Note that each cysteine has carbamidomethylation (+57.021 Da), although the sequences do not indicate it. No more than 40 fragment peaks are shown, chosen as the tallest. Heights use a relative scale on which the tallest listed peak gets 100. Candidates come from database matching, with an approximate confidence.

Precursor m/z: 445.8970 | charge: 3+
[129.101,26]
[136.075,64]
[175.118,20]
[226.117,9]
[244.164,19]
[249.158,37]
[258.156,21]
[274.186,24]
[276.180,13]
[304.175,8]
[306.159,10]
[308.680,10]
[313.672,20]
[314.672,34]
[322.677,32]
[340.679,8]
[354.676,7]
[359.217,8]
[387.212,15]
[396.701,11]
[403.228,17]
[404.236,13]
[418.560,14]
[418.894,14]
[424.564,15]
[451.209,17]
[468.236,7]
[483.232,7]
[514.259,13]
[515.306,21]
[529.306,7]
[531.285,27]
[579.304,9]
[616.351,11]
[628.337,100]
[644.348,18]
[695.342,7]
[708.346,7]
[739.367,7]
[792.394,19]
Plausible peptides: {"RFM[+15.9949]KEPQEVR": "very high, 99%"}
Modified residues: oxidation on M3
Precursor error: -5.5 ppm
Bonds covered: 8 of 9
Precursor neutral mass: 1334.669 Da
Residues the ladder does not order: R1-F2
Explained peaks:
y(1)	175.12
int PQ	226.12
y(2)	274.19
a(2)	276.18
b(2)	304.18
y(5)-17(2+)	306.16
y(5)(2+)	314.67
b(5)(2+)	354.68
b(3)-64	387.21
y(3)	403.23
precursor-64(3+)	424.56
b(3)	451.21
y(4)-17	514.26
b(4)-64	515.31
y(4)	531.29
b(4)	579.30
y(5)	628.34
b(5)-64	644.35
b(5)	708.35
y(6)-18	739.37

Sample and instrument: Peptides were generated by digestion with trypsin. Fragment spectra were generated by HCD and measured on Orbitrap Fusion Lumos.